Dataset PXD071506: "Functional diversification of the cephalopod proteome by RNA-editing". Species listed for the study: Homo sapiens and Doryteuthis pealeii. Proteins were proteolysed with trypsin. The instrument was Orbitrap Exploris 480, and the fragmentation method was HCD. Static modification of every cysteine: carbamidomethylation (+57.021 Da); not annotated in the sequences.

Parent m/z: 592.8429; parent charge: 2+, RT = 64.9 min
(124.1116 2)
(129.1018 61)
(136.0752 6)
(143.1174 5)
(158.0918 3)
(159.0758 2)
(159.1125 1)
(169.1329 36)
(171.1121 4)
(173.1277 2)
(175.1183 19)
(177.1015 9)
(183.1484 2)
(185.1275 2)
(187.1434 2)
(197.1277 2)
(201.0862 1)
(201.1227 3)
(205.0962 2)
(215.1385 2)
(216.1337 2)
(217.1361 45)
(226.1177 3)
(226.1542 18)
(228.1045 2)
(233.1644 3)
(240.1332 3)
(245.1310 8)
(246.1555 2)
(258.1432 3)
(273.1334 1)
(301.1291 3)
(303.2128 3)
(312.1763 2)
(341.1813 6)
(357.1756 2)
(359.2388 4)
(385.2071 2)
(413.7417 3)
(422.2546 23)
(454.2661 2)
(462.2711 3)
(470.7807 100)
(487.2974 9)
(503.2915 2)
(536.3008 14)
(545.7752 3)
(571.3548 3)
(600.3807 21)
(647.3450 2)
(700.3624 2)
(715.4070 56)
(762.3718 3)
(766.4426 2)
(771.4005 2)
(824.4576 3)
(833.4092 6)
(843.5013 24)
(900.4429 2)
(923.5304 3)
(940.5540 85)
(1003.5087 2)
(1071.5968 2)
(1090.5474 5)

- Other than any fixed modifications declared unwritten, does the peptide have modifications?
  Negative.

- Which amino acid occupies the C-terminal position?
  R, arginine.

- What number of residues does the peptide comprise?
  It contains 10 residues.

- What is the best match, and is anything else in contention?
  * IMPKDIQLAR [firm]

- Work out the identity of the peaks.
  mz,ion
175.1183,y1 +R
246.1555,y2 +A
359.2388,y3 +L
487.2974,y4 +Q
600.3807,y5 +I
715.4070,y6 +D
843.5013,y7 +K
422.2546,y7++
940.5540,y8 +P
470.7807,y8++
1071.5968,y9 +M
536.3008,y9++
245.1310,b2 +IM
158.0918,y1-NH3
413.7417,y7-NH3++
923.5304,y8-NH3
462.2711,y8-NH3++
341.1813,b6-NH3++
217.1361,a2
185.1275,internal LA
226.1542,internal PK
357.1756,internal DIQ
454.2661,internal PKDI